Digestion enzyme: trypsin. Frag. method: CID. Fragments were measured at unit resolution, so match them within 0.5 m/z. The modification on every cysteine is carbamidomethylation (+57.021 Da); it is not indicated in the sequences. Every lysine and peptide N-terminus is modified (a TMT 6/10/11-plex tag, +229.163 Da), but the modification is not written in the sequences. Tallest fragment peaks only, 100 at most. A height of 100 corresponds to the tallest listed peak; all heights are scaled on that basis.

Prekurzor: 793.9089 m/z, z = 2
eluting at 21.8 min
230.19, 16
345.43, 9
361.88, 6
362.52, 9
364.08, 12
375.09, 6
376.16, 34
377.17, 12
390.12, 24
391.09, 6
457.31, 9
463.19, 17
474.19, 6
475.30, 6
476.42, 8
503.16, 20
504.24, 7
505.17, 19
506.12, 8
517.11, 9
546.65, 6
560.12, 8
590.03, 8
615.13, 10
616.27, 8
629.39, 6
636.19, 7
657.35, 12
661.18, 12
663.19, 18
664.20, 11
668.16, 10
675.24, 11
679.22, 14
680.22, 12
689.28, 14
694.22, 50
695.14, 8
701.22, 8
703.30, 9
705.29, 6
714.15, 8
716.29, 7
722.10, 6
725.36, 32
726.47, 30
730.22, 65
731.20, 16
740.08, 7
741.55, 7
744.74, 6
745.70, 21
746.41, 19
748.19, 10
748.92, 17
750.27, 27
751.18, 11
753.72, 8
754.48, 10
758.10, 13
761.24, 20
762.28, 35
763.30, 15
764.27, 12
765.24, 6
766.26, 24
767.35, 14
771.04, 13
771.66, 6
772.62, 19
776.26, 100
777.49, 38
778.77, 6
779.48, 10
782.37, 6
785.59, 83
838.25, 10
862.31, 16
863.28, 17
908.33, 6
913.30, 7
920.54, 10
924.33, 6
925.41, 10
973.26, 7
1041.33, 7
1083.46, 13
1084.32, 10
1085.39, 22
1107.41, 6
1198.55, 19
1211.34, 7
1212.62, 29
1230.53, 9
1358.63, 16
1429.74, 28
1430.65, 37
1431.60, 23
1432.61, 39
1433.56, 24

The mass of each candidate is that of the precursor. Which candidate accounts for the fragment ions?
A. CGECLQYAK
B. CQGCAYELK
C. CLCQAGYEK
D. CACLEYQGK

C.

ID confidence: 0.99
Fragment matches: 376.16 -> y1, 377.17 -> y1 M+1, 390.12 -> b1, 391.09 -> b1 M+1, 475.30 -> a2, 503.16 -> b2, 504.24 -> b2 M+1, 505.17 -> y2, 506.12 -> y2 M+1, 663.19 -> b3, 668.16 -> y3, 725.36 -> y4, 862.31 -> b5, 924.33 -> y6, 1211.34 -> b8